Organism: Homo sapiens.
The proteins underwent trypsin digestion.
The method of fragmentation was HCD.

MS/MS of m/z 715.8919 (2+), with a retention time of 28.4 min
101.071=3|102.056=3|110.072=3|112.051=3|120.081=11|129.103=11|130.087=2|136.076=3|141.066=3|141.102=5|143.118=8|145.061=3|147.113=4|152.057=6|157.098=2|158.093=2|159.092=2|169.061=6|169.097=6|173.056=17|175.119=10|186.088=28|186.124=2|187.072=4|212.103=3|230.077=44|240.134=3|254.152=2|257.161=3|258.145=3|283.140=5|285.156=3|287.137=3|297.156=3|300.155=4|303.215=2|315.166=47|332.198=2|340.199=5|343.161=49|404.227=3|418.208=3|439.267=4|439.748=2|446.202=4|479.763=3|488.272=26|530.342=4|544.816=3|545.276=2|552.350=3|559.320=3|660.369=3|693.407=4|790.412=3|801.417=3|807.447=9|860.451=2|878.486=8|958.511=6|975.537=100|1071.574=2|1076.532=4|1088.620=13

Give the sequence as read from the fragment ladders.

Taking the precursor at m/z 715.8919 with its charge of 2+, we get a neutral mass of 1429.769 Da.

The y series goes from the C-terminus, and its starting value is water plus a proton (19.018):
y1 175.119: +156.101 = R
y2 303.215: +128.096 = K
y4 530.342: +227.127 = a gap consistent with A + R, or L/I + N, or Q + V
y5 693.407: +163.065 = Y
y6 807.447: +114.040 = N
y7 878.486: +71.039 = A
y8 975.537: +97.051 = P
y9 1088.620: +113.083 = L/I
Beyond the last y ion, up to the whole peptide (MH+): 342.16 = an unread stretch

From the N-terminus, the b series, with one proton (1.007) as its origin:
b ion 173.056: +172.049 = a gap consistent with D + G
b ion 230.077: +57.021 = G
b ion 343.161: +113.084 = L/I

Combined: (172.049 Da)GLLPANY(227.127 Da)KR. These steps give only the mass of each gap. L is written for L/I.

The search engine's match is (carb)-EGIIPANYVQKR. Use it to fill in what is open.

The gap of 172.049 is (carb)-E, calculated 172.048.
The gap of 227.127 is VQ, calculated 227.127.
Total: 1429.768 Da calculated, 1429.769 Da from the precursor.

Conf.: 0.99
Interpreted peaks: 175.119 y1, 303.215 y2, 530.342 y4, 693.407 y5, 807.447 y6, 404.227 y6²⁺, 878.486 y7, 439.748 y7²⁺, 975.537 y8, 488.272 y8²⁺, 1088.620 y9, 544.816 y9²⁺, 173.056 b1, 230.077 b2, 343.161 b3, 158.093 y1-NH3, 958.511 y8-NH3, 479.763 y8-NH3²⁺, 145.061 a1, 315.166 a3, 141.102 internal PA-CO, 169.097 internal PA, 186.088 internal AN, 257.161 internal QK, 283.140 internal PAN, 446.202 internal PANY, 545.276 internal PANYV, 101.071 immonium Q, 102.056 immonium E, 136.076 immonium Y